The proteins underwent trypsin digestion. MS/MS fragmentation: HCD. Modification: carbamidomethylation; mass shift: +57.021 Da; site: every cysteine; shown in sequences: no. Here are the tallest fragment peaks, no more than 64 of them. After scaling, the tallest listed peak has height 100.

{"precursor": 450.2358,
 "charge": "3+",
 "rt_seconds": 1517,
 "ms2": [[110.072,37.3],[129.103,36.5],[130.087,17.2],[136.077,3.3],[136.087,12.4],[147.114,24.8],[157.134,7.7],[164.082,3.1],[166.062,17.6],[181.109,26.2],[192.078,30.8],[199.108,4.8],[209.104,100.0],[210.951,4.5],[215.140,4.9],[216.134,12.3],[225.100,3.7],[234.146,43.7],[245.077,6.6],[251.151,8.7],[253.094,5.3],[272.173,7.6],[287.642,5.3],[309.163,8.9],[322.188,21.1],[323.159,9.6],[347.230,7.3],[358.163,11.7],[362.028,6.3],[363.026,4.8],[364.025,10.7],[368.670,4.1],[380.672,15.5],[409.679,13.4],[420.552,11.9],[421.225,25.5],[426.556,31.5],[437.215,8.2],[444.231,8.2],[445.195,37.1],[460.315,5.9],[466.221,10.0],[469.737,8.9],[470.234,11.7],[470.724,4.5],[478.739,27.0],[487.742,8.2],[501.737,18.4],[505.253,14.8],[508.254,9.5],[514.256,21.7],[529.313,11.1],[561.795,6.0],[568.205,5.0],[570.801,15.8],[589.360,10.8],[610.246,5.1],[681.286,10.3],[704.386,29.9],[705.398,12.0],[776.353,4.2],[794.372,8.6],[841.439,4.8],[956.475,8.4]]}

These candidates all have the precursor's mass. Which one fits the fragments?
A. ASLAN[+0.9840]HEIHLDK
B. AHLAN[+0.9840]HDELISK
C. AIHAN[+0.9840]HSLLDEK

B
Matched b and y fragment ions: 2 for A, 19 for B and 10 for C.

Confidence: very high, 99%
Peak identities: imm. H = 110.072, y1-H2O = 129.103, y1-NH3 = 130.087, y1 = 147.114, a2 = 181.109, b2 = 209.104, y2-H2O = 216.134, internal N[+0.9840]H-CO = 225.100, y2 = 234.146, internal DE = 245.077, internal HL = 251.151, internal N[+0.9840]H = 253.094, b3 = 322.188, b6(2+) = 323.159, y3 = 347.230, internal DEL = 358.163, b7(2+) = 380.672, y7(2+) = 421.225, y11(3+) = 426.556, internal HLAN[+0.9840] = 437.215, precursor-H2O(3+) = 444.231, b8(2+) = 445.195, y4 = 460.315, y8-H2O(2+) = 469.737, y8(2+) = 478.739, b9(2+) = 501.737, y9-H2O(2+) = 505.253, b5 = 508.254, y9(2+) = 514.256, y10-H2O(2+) = 561.795, y10(2+) = 570.801, y5 = 589.360, y6 = 704.386, y7 = 841.439, y8 = 956.475